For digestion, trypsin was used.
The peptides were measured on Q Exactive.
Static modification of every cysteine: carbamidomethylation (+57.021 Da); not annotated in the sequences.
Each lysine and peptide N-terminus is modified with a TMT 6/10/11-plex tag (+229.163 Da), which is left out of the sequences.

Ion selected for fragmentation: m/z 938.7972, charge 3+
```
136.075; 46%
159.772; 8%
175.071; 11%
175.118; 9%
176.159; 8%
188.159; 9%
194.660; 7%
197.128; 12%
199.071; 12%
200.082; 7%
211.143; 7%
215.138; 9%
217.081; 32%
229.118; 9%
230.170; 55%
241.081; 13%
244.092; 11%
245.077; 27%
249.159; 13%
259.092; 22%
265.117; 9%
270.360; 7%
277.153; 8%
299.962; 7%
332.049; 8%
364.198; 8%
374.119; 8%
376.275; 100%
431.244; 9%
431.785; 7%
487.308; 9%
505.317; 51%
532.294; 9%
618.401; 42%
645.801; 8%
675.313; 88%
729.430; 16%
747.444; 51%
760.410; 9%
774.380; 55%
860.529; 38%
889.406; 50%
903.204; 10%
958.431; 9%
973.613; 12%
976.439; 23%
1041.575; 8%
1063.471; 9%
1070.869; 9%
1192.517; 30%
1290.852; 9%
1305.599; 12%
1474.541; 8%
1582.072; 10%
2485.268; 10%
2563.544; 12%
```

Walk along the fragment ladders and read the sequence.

For the precursor at m/z 938.7972 in charge state 3+, the neutral mass is 2813.370 Da.

y ladder, read from the C-terminal end, beginning with water plus a proton (19.018):
y1 376.275: +357.257 = K(+229.16)
y2 505.317: +129.042 = E
y3 618.401: +113.084 = L/I
y4 747.444: +129.043 = E
y5 860.529: +113.085 = L/I
y6 973.613: +113.084 = L/I
MH+ minus the last y ion: 1840.76 = a gap, not read here

b-ion ladder, read starting at the N-terminus, from a single proton (1.007):
b2 431.244: +430.237 = a gap, perhaps N + S, after taking off the terminal +229.16
b4 675.313: +244.069 = a gap, perhaps D + E, or M(+15.99) + P
b5 774.380: +99.067 = V
b6 889.406: +115.026 = a mass that would fit D
b7 976.439: +87.033 = S
b8 1063.471: +87.032 = S
b9 1192.517: +129.046 = E
b10 1305.599: +113.082 = L/I

Joining the ladders at b 1305.599 and y 973.613: 536.17 = a gap, not read here

Together the steps give <430.237><244.069>V<115.026>SSEL<536.17>LLELEK, with each open stretch written as its mass. L is written for L/I.

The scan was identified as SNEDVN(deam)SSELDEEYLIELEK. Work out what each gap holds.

(tmt)-SN accounts for the 430.237 gap (calc. 430.238).
ED accounts for the 244.069 gap (calc. 244.070).
N(deam) accounts for the 115.026 gap (calc. 115.027).
DEEY accounts for the 536.17 gap (calc. 536.175).
Whole peptide: calculated 2813.375 Da, measured 2813.370.

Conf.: 0.99
Peaks accounted for: 376.28 -> y1 | 675.31 -> b4 | 774.38 -> b5 | 230.17 -> whole tag | 747.44 -> y4 | 505.32 -> y2 | 889.41 -> b6 | 136.08 -> Y immonium | 618.40 -> y3 | 860.53 -> y5 | 217.08 -> internal SE | 1192.52 -> b9 | 245.08 -> internal ED | 976.44 -> b7 | 259.09 -> internal EE | 729.43 -> y4-18 | 249.16 -> internal YL-28 | 241.08 -> internal EE-18 | 1305.60 -> b10 | 973.61 -> y6 | 199.07 -> internal SE-18 | 244.09 -> internal NE | 175.07 -> internal SS | 958.43 -> b7-18 | 431.24 -> b2 | 1063.47 -> b8 | 532.29 -> a3 | 487.31 -> y6(2+) | 229.12 -> internal LD | 277.15 -> internal YL | 374.12 -> internal DEE